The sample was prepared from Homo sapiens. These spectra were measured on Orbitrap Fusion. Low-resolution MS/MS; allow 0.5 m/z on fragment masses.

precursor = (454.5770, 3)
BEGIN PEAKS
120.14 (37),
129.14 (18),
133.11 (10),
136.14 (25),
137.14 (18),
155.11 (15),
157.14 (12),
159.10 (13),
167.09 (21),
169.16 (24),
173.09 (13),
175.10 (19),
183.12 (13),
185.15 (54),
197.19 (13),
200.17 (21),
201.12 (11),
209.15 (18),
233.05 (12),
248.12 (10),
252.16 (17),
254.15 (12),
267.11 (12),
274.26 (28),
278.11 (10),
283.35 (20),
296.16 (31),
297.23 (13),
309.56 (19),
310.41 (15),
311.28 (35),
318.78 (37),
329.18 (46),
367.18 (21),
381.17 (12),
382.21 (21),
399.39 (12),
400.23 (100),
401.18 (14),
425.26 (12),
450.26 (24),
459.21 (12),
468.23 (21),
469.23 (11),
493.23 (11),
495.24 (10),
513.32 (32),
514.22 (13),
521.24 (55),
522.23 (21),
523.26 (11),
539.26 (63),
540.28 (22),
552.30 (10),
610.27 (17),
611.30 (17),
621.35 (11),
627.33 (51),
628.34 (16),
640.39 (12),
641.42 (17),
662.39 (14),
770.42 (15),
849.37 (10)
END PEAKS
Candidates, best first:
  SAHATAPVNIAGSR[Label:13C(6)15N(4)]: 0.99
Modifications: a heavy SILAC label on R14; Error: +0.4 ppm; Matched intensity: 53%; Protein's organism: Homo sapiens; Measured neutral mass: 1360.709 Da
Assigned peaks:
159.10  b2
167.09  y1-H2O
185.15  y1
254.15  y2-H2O
278.11  b3-H2O
296.16  b3
318.78  b7 2+
329.18  y3
367.18  b4
382.21  y4-H2O
400.23  y4
401.18  y4 isotope
425.26  b9 2+
450.26  b5-H2O
468.23  b5
513.32  y5
514.22  y5 isotope
521.24  b6-H2O
522.23  b6-H2O isotope
539.26  b6
540.28  b6 isotope
627.33  y6
628.34  y6 isotope
849.37  b9